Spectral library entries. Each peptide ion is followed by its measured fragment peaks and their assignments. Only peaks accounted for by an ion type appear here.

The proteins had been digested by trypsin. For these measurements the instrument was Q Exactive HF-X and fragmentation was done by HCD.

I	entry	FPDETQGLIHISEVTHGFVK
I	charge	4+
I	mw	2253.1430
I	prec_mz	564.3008
m/z;Relative intensity;label
110.073;40;Imm-H
120.083;100;Imm-F
129.104;26;y1-H2O
130.088;16;y1-NH3
147.115;26;y1
217.137;20;a2
245.132;10;b2
246.185;5;y2
294.173;8;y5++
342.133;9;internal-PDE
418.569;11;y11+++
450.278;15;y4
502.270;9;y9++
527.533;65;y19++++
527.784;60;y19++++ isotope
558.812;7;y10++
569.785;7;b10++
587.335;11;y5
621.322;13;b17+++
627.344;25;y11++
683.892;7;y12++
688.386;12;y6
703.043;13;y19+++
768.941;22;y14++
824.458;7;y15-NH3++
883.494;12;y16++
1003.532;21;y9
1116.622;8;y10
Certainty: very high

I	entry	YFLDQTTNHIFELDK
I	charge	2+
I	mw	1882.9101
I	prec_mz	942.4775
m/z;Relative intensity;label
110.073;33;Imm-H
120.083;59;Imm-F
129.104;47;y1-H2O
130.088;28;y1-NH3
136.078;66;Imm-Y
147.115;63;y1
262.143;41;y2
283.148;100;a2
311.143;97;b2
375.230;30;y3
651.345;40;y5
730.864;22;y12++
787.408;39;y13++
901.492;20;y7
933.475;49;precursor-H2O++
933.963;29;precursor-NH3++
1116.581;26;y9
1120.519;43;b9
1217.628;33;y10
1233.609;32;b10
1345.683;18;y11
1460.722;27;y12
1573.797;18;y13
Certainty: very high